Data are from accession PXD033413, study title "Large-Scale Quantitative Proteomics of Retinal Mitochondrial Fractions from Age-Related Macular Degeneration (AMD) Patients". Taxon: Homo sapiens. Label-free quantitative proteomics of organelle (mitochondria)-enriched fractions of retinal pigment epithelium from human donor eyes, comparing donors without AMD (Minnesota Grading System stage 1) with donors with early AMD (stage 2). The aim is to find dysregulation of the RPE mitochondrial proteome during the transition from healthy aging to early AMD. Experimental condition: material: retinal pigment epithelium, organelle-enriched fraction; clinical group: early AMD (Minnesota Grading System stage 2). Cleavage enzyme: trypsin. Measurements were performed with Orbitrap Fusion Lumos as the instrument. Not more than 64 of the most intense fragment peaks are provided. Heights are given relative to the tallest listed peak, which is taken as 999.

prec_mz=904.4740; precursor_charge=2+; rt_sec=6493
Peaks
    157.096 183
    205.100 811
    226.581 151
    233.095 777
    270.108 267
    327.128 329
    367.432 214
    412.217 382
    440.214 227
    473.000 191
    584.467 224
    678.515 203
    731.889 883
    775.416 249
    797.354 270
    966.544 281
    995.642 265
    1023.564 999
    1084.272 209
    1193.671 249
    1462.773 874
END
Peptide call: TMIPGDGIGPELMLHVK (prob. 90%)
Modifications: none; Chemical formula: C80H134N20O23S2; Theoretical neutral mass: 1806.9372 Da; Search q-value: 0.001; Source protein: Isocitrate dehydrogenase [NAD] subunit gamma, mitochondrial (IDH3G, P51553); Location: 58-74; Organism: Homo sapiens; Measured neutral mass: 1806.933 Da; Peptide ends: one end was not made by the enzyme; Residues whose order the peaks leave open: T1-M2, P4-D6, G7-I8, P10-K17
What each peak is: y9 = 1023.564, y14^2 = 731.889, y14 = 1462.773, a2 = 205.100, b2 = 233.095, int(PGDG) = 327.128, y8 = 966.544, int(PGD) = 270.108, y11 = 1193.671, int(PGDGI) = 440.214